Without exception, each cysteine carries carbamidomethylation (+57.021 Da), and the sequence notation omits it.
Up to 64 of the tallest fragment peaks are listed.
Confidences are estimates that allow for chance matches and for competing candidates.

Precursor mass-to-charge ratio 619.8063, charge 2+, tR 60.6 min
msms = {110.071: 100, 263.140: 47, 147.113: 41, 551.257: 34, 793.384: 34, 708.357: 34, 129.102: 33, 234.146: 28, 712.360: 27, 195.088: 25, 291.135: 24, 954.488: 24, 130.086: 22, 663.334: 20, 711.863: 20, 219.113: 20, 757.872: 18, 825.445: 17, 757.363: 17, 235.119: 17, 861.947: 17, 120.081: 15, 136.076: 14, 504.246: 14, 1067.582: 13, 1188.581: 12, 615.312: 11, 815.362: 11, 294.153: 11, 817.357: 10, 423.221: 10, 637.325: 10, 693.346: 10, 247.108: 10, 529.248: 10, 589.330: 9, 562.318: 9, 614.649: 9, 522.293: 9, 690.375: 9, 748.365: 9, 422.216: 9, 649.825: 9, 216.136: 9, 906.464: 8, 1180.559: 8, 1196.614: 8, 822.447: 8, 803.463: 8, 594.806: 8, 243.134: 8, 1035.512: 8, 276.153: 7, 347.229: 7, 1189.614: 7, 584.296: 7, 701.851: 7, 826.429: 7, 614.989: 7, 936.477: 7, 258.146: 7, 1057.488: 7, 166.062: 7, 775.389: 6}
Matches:
  GT[Dehydrated]NYLADVFEK	85%
Formula: C57H83N13O18
Theoretical neutral mass: 1237.5979 Da
Share of listed intensity explained: 20%
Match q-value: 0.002
From protein: Protein S100-A7 (S100A7, P31151)
Protein positions: 51-61
Species: Homo sapiens
Order not fixed by the main ion series: G1-L5
Fragment annotation:
- 120.081: F immonium
- 129.102: y1-18
- 130.086: y1-17
- 136.076: Y immonium
- 147.113: y1
- 258.146: y2-18
- 276.153: y2
- 423.221: y3
- 522.293: y4
- 637.325: y5
- 708.357: y6

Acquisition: The sample was taken from Homo sapiens. Recorded for this sample: material: skin. Cleaved with trypsin. These are HCD spectra acquired on Orbitrap Exploris 480.